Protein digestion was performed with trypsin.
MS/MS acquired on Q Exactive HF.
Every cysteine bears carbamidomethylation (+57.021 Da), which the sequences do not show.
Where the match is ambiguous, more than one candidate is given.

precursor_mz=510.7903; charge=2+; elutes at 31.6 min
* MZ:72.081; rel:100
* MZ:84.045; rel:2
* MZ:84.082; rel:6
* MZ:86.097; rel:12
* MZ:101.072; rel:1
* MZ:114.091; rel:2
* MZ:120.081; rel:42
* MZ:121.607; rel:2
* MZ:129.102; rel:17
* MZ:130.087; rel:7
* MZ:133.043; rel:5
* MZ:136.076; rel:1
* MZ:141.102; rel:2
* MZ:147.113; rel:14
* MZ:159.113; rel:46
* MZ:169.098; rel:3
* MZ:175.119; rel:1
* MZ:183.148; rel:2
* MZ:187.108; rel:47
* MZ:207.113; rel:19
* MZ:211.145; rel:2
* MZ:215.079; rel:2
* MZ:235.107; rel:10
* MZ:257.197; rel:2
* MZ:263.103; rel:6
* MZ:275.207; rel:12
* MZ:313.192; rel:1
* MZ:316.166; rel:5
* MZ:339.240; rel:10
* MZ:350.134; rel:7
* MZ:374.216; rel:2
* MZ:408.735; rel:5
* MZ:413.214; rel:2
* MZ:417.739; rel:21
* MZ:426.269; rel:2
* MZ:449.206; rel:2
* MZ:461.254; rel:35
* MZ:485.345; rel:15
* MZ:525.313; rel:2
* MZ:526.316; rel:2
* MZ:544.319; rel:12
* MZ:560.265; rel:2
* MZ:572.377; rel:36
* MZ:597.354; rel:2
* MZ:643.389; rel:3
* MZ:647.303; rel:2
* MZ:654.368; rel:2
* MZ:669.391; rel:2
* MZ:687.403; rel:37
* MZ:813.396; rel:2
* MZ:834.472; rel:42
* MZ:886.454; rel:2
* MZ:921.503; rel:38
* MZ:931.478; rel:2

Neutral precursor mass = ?
(m/z − 1.00728) × 2 = 1019.566 Da.

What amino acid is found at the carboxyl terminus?
Lysine (K)

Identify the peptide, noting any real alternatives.
1. VSFDSPIKK (prob. 0.99)

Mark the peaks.
Imm-V = 72.081 | b2+ = 187.108 | a2+ = 159.113 | Imm-F = 120.081 | y7+ = 834.472 | y8+ = 921.503 | y6+ = 687.403 | y5+ = 572.377 | y8++ = 461.254 | y7++ = 417.739 | SF-CO internal = 207.113 | y1-H2O+ = 129.102 | y4+ = 485.345 | y1+ = 147.113 | y2+ = 275.207 | Imm-L/I = 86.097 | PIK internal = 339.240 | SF internal = 235.107 | SFD internal = 350.134 | y1-NH3+ = 130.087 | Imm-K-NH3 = 84.082 | FD internal = 263.103 | b3-H2O+ = 316.166 | y7-H2O++ = 408.735 | b2-H2O+ = 169.098 | y6-H2O+ = 669.391 | PI-CO internal = 183.148 | b4+ = 449.206 | SPIK internal = 426.269 | y2-H2O+ = 257.197 | PI internal = 211.145

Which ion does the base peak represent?
You are looking at Imm-V at m/z 72.081, which corresponds to the immonium ion of valine.

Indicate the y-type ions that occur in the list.
y1, y2, y4, y5, y6, y7 and y8.